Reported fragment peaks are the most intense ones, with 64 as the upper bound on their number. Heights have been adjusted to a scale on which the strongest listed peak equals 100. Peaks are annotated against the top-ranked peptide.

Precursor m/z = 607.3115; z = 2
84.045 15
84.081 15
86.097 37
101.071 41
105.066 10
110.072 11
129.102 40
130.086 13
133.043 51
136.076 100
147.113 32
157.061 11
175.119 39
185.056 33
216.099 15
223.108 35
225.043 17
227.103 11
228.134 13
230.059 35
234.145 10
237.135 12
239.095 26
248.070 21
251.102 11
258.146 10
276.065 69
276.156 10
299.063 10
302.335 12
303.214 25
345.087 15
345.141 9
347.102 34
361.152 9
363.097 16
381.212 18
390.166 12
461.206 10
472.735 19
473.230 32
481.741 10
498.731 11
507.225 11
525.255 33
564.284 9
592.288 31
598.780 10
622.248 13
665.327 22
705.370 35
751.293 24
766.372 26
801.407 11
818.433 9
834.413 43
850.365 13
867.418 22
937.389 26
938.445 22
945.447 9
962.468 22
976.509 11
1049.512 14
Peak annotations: 84.045 -> immonium Q-NH3; 84.081 -> immonium K-NH3; 86.097 -> immonium L/I; 101.071 -> immonium Q; 110.072 -> immonium H; 129.102 -> y1-H2O; 130.086 -> y1-NH3; 147.113 -> y1; 228.134 -> b2; 234.145 -> y2; 481.741 -> b9-H2O^2+; 525.255 -> b10-H2O^2+; 801.407 -> y7; 962.468 -> b9-H2O; 1049.512 -> b10-H2O
Sequence: INGQTLTHDSK (confidence 0.90)
PTMs: none
Chemical formula: C50H84N16O19
Calculated mass: 1212.6099 Da
Error: -1.2 ppm
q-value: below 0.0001
Stretches of unproven order: I1-N2, G3-Q4, T5-D9
Probable second peptide in the scan: C(cam)DSVEDC(cam)AEK [z=2] - 276.065 -> b2; 276.156 -> y2; 363.097 -> b3; 507.225 -> y4; 622.248 -> y5; 751.293 -> y6; 850.365 -> y7; 937.389 -> y8

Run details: The sample comes from Giardia duodenalis assemblage B. Sample conditions: strain: WBC6; material: trophozoites; genotype: wild type (untransfected); medium: modified TYI-S-33. For digestion, trypsin was used. Mass spectrometer: Q Exactive HF. Fragmentation method: HCD.